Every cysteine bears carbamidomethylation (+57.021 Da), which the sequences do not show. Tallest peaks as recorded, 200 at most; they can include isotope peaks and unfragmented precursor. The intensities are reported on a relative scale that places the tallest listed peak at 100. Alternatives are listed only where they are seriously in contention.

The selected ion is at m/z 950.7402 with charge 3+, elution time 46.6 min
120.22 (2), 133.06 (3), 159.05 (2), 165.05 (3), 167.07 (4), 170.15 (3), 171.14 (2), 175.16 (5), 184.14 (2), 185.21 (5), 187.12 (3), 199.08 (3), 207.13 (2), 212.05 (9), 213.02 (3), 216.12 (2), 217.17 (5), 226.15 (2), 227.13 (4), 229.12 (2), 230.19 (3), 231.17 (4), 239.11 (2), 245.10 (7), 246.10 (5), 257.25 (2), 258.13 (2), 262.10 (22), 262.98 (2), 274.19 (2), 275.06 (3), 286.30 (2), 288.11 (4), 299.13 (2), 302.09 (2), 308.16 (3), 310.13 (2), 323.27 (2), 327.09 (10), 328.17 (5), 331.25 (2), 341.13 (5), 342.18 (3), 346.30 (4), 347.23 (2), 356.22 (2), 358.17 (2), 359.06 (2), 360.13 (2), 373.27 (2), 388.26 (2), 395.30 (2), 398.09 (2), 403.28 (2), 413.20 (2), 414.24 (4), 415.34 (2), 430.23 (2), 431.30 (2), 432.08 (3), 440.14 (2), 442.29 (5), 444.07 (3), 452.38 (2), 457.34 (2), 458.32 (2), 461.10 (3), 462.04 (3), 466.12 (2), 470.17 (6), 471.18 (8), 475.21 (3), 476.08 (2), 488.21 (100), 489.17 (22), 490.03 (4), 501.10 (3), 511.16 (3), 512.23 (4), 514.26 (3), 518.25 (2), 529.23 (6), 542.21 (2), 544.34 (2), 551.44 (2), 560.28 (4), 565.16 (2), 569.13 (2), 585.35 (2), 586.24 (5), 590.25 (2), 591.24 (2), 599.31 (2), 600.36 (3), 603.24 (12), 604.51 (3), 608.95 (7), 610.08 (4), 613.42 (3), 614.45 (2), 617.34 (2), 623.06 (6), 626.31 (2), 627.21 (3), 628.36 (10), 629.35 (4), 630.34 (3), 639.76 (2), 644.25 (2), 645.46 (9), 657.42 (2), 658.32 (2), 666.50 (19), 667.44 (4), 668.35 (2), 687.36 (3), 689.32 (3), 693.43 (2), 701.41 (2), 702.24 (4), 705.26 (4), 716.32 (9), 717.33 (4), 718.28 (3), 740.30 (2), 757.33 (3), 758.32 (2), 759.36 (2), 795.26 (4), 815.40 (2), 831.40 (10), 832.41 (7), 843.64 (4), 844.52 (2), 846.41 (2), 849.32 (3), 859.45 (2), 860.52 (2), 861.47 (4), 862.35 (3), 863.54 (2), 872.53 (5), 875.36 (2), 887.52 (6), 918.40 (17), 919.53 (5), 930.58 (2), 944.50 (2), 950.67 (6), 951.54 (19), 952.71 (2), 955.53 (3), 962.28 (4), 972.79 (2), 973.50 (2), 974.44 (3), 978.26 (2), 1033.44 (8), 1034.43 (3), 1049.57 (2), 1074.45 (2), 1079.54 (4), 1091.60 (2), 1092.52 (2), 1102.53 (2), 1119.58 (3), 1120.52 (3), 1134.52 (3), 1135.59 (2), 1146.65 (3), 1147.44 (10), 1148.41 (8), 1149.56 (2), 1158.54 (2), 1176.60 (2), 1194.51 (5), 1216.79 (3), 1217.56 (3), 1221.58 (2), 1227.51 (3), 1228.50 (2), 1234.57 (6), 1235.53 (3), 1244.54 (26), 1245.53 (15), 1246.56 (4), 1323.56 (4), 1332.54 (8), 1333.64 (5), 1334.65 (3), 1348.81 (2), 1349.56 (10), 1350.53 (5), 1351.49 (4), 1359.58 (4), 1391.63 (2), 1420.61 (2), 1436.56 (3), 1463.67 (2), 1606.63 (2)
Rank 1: QSCLRPFTEDDAADPNDSDIDPESR
Certainty: firm
Other possibilities: -
Modified residues: only the fixed ones
Chemical formula: C115H176N34O49S
Protein match: Phospholipid-transporting ATPase ABCA1 (ABCA1, O95477)
Taxon: Homo sapiens
Order not shown by the fragments: Q1-S2, C3-R5, P6-E9, P22-E23
Ions assigned:
175.16,y1
199.08,b2-NH3
216.12,b2
262.10,y2
470.17,y4-H2O
488.21,y4
603.24,y5
628.36,b5-NH3
629.35,b5-NH3 iso1
645.46,b5
666.50,b11-H2O(2+)
716.32,y6
717.33,y6 iso1
831.40,y7
832.41,y7 iso1
918.40,y8
919.53,y8 iso1
1033.44,y9
1034.43,y9 iso1
1119.58,b9
1120.52,b9 iso1
1147.44,y10
1148.41,y10 iso1
1234.57,b10
1235.53,b10 iso1
1244.54,y11
1245.53,y11 iso1
1332.54,b11-NH3
1333.64,b11-NH3 iso1
1349.56,b11
1350.53,b11 iso1
1359.58,y12
1420.61,b12
1606.63,b14

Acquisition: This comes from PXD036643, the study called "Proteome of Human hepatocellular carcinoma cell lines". Sample: Homo sapiens. Conditions of this sample: run type: fraction series; strain: HCCLM3; material: cultured cells; health: hepatocellular carcinoma; medium: DMEM with 10% fetal bovine serum; extract: whole-cell lysate tryptic peptides, high-pH reversed-phase fractionated; fraction: 1. The enzyme used for digestion was trypsin. Tandem mass spectra were obtained on Q Exactive HF by means of HCD fragmentation. Fragment tolerance: 0.5 m/z.